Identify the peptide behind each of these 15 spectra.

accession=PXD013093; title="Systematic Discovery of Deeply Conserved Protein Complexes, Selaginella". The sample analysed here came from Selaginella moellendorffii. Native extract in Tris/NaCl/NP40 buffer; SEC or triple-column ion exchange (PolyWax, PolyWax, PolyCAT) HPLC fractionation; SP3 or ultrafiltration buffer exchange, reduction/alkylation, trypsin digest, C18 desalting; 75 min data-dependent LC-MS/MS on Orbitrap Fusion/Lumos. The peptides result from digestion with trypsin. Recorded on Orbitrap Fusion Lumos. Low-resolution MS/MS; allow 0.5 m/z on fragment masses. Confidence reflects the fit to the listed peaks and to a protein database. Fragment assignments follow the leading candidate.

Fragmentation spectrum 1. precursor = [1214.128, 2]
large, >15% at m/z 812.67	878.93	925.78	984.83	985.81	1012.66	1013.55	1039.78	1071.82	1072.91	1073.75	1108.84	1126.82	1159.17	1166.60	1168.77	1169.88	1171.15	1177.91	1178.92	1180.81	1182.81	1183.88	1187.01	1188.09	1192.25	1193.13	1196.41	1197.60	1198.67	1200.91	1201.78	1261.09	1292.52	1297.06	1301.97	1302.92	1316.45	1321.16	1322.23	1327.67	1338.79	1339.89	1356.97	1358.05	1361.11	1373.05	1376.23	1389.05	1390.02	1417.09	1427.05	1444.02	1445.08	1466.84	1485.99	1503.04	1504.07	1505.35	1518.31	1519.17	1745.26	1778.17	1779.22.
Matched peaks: y10+ at 984.83, y11+ at 1071.82, y12+ at 1200.91, y13+ at 1301.97, y14+ at 1389.05, y15+ at 1503.04, y17+ at 1745.26, b7+ at 812.67, b8+ at 925.78, b9+ at 1039.78, b10+ at 1126.82, b12+ at 1356.97, b13+ at 1444.02, y15-NH3+ at 1485.99, b10-H2O+ at 1108.84, b12-NH3+ at 1339.89, b13-NH3+ at 1427.05, y10+ 13C at 985.81, y11+ 13C at 1072.91, y12+ 13C at 1201.78, y13+ 13C at 1302.92, b12+ 13C at 1358.05, y14+ 13C at 1390.02, b13+ 13C at 1445.08, y15+ 13C at 1504.07
Sequences that fit: {"VIEELVELNSTESPAELDALAGK": "90%"}

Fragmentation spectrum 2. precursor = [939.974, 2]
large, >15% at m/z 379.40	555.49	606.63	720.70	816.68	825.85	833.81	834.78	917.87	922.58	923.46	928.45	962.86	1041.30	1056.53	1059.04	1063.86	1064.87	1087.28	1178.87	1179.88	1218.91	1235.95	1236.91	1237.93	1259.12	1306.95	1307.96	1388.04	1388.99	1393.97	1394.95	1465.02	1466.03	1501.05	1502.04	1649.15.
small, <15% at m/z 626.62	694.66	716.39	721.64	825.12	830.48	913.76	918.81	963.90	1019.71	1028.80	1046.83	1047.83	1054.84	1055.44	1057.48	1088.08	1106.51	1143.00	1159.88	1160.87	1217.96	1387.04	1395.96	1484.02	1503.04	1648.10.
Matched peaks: y3+ at 379.40, y5+ at 606.63, y6+ at 720.70, y7+ at 833.81, y8+ at 962.86, y9+ at 1063.86, y10+ at 1178.87, y11+ at 1235.95, y12+ at 1306.95, y13+ at 1393.97, y14+ at 1465.02, y16+ at 1649.15, b9+ at 816.68, b10+ at 917.87, b12+ at 1159.88, b14+ at 1388.04, b15+ at 1501.05, b16+ at 1648.10, y11-NH3+ at 1218.91, b6-H2O+ at 555.49, b7-H2O+ at 626.62, b11-H2O+ at 1028.80, b15-NH3+ at 1484.02, b11+ or y9-NH3+ at 1046.83, y6+ 13C at 721.64, y7+ 13C at 834.78, b10+ 13C at 918.81, y8+ 13C at 963.90, y9+ 13C at 1064.87, y10+ 13C at 1179.88, y11+ 13C at 1236.91, y12+ 13C at 1307.96, b14+ 13C at 1388.99, y13+ 13C at 1394.95, y14+ 13C at 1466.03
Sequences that fit: {"MVLAASAGDTELNNIFGR": "99%"}

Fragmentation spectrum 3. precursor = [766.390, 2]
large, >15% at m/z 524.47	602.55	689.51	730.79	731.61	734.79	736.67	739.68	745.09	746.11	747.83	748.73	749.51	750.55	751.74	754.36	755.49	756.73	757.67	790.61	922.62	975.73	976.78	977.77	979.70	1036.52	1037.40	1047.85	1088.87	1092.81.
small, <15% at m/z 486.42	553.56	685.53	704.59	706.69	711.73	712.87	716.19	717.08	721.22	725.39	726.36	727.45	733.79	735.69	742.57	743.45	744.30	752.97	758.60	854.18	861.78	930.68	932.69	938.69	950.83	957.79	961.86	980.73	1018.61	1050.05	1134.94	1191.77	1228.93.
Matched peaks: y6+ at 602.55, y7+ at 689.51, y8+ at 790.61, y9+ at 861.78, y10+ at 975.73, y11+ at 1088.87, b7+ at 742.57, b9+ at 930.68, b13+ at 1228.93, precursor-H2O++ at 757.67, y10+ 13C at 976.78
Sequences that fit: {"NSELLNATSGAAVER": "99%"}

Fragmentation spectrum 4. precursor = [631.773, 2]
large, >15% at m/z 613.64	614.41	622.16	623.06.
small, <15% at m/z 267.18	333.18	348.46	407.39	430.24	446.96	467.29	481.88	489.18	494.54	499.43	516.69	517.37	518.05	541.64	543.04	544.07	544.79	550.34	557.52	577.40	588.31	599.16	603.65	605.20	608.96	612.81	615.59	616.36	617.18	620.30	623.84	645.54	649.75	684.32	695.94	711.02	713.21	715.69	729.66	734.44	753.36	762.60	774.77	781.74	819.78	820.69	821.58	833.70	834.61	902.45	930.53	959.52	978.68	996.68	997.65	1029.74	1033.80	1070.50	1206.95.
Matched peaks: y7+ at 833.70, y8+ at 996.68, b3+ at 430.24, precursor-H2O++ at 623.06, y7+ 13C at 834.61, y8+ 13C at 997.65
Sequences that fit: {"EHYQQEDGTR": "95%"}

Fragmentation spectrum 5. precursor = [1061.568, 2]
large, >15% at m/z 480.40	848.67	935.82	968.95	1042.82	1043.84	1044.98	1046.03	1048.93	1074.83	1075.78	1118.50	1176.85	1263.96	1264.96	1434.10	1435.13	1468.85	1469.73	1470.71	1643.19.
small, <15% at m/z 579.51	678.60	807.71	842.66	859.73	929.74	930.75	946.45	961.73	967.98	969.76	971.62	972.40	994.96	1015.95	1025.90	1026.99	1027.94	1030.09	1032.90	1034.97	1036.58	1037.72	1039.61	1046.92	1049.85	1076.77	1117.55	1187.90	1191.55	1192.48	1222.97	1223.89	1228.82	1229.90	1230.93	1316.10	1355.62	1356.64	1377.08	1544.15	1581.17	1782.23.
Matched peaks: y4+ at 480.40, y5+ at 579.51, y6+ at 678.60, y7+ at 807.71, y8+ at 935.82, y9+ at 1048.93, y10+ at 1176.85, y11+ at 1263.96, y12+ at 1377.08, y13+ at 1434.10, y14+ at 1581.17, y16+ at 1782.23, b9+ at 859.73, b11+ at 1074.83, b12+ at 1187.90, b13+ at 1316.10, b15+ at 1544.15, b16+ at 1643.19, b9-NH3+ at 842.66, b10-NH3+ at 929.74, b10-NH3+ 13C at 930.75, y9+ 13C at 1049.85, y11+ 13C at 1264.96, y13+ 13C at 1435.13
Sequences that fit: {"AIGVSNFGISQIQEVVSFAR": "99%"}

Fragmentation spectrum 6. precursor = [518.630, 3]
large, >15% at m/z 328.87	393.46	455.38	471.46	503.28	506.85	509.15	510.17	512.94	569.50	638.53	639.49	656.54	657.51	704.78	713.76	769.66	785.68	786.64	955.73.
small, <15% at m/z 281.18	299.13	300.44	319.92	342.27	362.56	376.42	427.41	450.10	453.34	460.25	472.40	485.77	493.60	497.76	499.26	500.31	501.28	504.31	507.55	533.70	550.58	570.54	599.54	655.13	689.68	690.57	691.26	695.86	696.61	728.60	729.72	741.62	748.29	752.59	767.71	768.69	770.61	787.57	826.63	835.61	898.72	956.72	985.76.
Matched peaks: y5+ at 471.46, y6+ at 599.54, y7+ at 728.60, y8+ at 785.68, y8++ at 393.46, y9+ at 898.72, y9++ at 450.10, y10+ at 985.76, y10++ at 493.60, y11++ at 550.58, b3+ at 342.27, b4+ at 455.38, b5+ at 569.50, b6+ at 656.54, b6++ at 328.87, b7+ at 769.66, b8+ at 826.63, b9+ at 955.73, b14++ at 704.78, y14-H2O++ at 690.57, b6-H2O+ at 638.53, b7-NH3+ at 752.59, b7-H2O++ at 376.42, a4+ at 427.41, precursor-H2O+++ at 512.94, y5+ 13C at 472.40, b5+ 13C at 570.54, b6+ 13C at 657.51, y7+ 13C at 729.72, b7+ 13C at 770.61, y8+ 13C at 786.64, b9+ 13C at 956.72
Sequences that fit: {"RGQINSLGEKPGGLK": "99%"}

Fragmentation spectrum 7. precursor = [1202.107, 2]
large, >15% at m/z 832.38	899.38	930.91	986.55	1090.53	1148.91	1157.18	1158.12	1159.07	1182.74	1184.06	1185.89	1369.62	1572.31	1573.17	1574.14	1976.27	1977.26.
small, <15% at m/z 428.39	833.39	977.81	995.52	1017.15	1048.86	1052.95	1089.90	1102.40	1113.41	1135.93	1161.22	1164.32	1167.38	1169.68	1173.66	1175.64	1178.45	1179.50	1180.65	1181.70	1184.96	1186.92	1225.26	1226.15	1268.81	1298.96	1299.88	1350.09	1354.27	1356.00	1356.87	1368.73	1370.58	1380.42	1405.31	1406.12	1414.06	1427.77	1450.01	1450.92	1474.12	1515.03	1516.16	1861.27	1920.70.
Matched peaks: y4+ at 428.39, y11+ at 1298.96, y13+ at 1515.03, y11+ 13C at 1299.88, y13+ 13C at 1516.16
Sequences that fit: {"SLVDEPTFTDLHWGMFVPAIK": "90%"}

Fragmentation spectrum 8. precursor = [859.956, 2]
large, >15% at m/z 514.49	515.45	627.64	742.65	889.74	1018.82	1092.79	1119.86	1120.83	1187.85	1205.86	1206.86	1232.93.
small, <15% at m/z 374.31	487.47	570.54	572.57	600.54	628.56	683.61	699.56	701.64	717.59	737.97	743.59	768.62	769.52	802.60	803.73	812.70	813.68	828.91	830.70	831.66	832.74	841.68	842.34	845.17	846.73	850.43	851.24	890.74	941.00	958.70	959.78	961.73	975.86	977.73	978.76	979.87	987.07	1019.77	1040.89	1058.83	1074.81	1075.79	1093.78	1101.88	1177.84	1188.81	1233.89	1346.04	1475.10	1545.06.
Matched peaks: y4+ at 514.49, y5+ at 627.64, y6+ at 742.65, y7+ at 889.74, y8+ at 1018.82, y9+ at 1119.86, y10+ at 1232.93, y11+ at 1346.04, y12+ at 1475.10, b3+ at 374.31, b4+ at 487.47, b5+ at 600.54, b6+ at 701.64, b7+ at 830.70, b8+ at 977.73, b9+ at 1092.79, b10+ at 1205.86, b13+ at 1545.06, y9-H2O+ at 1101.88, b6-H2O+ at 683.61, b7-H2O+ at 812.70, b9-H2O+ at 1074.81, b10-H2O+ at 1187.85, a5+ at 572.57, a10+ at 1177.84, y4+ 13C at 515.45, y5+ 13C at 628.56, y6+ 13C at 743.59, b7+ 13C at 831.66, y7+ 13C at 890.74, b8+ 13C at 978.76, y8+ 13C at 1019.77, b9+ 13C at 1093.78, y9+ 13C at 1120.83, b10-H2O+ 13C at 1188.81, b10+ 13C at 1206.86, y10+ 13C at 1233.89
Sequences that fit: {"IMELITEFDIPLER": "99%"}

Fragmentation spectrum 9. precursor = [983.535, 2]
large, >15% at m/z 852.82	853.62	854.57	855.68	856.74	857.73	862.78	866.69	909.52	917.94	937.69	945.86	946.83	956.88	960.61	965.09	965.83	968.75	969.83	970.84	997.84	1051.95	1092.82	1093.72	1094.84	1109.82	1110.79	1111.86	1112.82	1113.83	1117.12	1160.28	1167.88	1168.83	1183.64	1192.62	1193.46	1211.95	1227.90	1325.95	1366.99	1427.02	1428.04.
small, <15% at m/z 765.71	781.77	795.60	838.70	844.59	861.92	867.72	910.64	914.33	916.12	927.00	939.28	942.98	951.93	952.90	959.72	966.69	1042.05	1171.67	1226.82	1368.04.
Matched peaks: y7+ at 765.71, y8+ at 866.69, y9+ at 997.84, y10+ at 1112.82, y11+ at 1211.95, y12+ at 1325.95, y13+ at 1427.02, b8+ at 854.57, b9+ at 969.83, y8+ 13C at 867.72, b9+ 13C at 970.84, y10+ 13C at 1113.83, y13+ 13C at 1428.04
Sequences that fit: {"ILVDVTNVDMTTTVLGFK": "90%"}

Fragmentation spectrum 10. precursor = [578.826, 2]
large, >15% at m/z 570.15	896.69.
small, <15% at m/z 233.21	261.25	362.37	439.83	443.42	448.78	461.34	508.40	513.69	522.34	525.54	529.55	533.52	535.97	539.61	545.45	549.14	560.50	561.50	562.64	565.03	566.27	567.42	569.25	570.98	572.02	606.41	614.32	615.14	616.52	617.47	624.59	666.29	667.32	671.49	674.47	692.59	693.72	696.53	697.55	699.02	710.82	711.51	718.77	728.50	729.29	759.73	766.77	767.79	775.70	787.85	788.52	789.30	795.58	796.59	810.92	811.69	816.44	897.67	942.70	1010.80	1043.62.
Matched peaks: y4+ at 533.52, y5+ at 696.53, y6+ at 795.58, y7+ at 896.69, y8+ at 1043.62, b2+ at 261.25, b4-H2O+ at 443.42, b5-H2O+ at 606.41, precursor-H2O++ at 570.15, y5+ 13C at 697.55, y6+ 13C at 796.59
Sequences that fit: {"LFTVYSWLK": "99%"}

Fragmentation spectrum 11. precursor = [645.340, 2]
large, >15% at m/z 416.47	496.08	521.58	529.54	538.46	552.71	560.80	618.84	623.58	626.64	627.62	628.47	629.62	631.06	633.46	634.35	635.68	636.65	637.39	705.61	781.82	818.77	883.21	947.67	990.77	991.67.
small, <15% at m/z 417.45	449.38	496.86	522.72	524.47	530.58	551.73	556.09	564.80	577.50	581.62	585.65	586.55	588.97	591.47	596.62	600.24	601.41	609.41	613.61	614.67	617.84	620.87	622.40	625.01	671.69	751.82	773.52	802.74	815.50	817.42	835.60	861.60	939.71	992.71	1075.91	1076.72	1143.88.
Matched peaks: y5+ at 449.38, y6+ at 577.50, y7+ at 705.61, y8+ at 818.77, y9+ at 947.67, y10+ at 1075.91, y10++ at 538.46, b5+ at 585.65, b11+ at 1143.88, precursor-H2O++ at 636.65, y10+ 13C at 1076.72
Sequences that fit: {"TLQELQQSSGAK": "99%"}

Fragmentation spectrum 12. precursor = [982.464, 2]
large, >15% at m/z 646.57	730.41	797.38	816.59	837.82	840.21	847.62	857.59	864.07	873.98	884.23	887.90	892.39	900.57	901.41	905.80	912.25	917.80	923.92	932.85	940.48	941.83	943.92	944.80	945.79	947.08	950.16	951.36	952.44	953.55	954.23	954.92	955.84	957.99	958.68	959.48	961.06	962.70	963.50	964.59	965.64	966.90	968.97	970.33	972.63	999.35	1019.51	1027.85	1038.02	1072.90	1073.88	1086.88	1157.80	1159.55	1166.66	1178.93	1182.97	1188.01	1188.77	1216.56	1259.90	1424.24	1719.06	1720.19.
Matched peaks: b8+ at 892.39
Sequences that fit: {"WFGDAEADKGIQTSPDAR": "90%"}

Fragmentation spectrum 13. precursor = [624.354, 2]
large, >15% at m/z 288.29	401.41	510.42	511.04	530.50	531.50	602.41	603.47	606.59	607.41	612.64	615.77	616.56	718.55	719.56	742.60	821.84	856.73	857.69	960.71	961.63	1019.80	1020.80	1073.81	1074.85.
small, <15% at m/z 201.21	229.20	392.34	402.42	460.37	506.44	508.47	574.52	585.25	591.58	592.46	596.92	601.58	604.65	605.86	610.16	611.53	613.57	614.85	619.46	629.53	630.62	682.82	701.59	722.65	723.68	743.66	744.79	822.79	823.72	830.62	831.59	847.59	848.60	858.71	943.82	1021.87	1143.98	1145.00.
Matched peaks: y2+ at 288.29, y3+ at 401.41, y4+ at 530.50, y5+ at 629.53, y6+ at 742.60, y7+ at 856.73, y8+ at 1019.80, y8++ at 510.42, b2+ at 229.20, b3+ at 392.34, b4+ at 506.44, b5+ at 619.46, b6+ at 718.55, b7+ at 847.59, b8+ at 960.71, b9+ at 1073.81, y5-H2O+ at 611.53, b5-H2O+ at 601.58, b5-NH3+ at 602.41, b6-NH3+ at 701.59, b7-NH3+ at 830.62, b8-NH3+ at 943.82, a2+ at 201.21, precursor-H2O++ at 615.77, y3+ 13C at 402.42, y4+ 13C at 531.50, b6+ 13C at 719.56, y6+ 13C at 743.66, y7+ 13C at 857.69, b8+ 13C at 961.63, b9+ 13C at 1074.85
Sequences that fit: {"DLYNLVEILR": "99%"}

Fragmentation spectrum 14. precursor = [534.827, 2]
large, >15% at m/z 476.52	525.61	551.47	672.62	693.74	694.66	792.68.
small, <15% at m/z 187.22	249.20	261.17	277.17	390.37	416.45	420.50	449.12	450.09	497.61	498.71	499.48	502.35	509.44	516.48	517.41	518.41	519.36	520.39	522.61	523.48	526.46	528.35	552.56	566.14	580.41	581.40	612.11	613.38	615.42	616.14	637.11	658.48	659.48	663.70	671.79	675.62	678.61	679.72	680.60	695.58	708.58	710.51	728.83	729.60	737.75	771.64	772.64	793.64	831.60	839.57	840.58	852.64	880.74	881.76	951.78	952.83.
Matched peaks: y6+ at 551.47, y7+ at 679.72, y8+ at 792.68, b2+ at 277.17, b3+ at 390.37, b4+ at 518.41, b5+ at 615.42, b8+ at 880.74, b9+ at 951.78, b9++ at 476.52, a2+ at 249.20, precursor-H2O++ at 525.61, b4+ 13C at 519.36, y6+ 13C at 552.56, y8+ 13C at 793.64, b8+ 13C at 881.76
Sequences that fit: {"YIIKPPPAAV": "99%"}

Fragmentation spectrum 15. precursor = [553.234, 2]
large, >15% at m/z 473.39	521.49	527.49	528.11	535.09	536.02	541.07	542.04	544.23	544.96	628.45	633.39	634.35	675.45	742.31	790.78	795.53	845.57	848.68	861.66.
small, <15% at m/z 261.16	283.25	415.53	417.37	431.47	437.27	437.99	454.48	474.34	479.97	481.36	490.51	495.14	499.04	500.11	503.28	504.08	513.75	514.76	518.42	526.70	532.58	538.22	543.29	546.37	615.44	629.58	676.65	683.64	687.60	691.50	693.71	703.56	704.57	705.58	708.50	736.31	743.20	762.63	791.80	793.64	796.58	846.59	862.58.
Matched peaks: y2+ at 261.16, y4+ at 473.39, y6+ at 675.45, y8++ at 479.97, b4+ at 518.42, b5+ at 633.39, b7+ at 845.57, b5-H2O+ at 615.44, y7++ or b3+ at 431.47, precursor-H2O++ at 544.23, y4+ 13C at 474.34, b5+ 13C at 634.35, b7+ 13C at 846.59
Sequences that fit: {"M[Oxidation]PWSDPDNK": "99%"}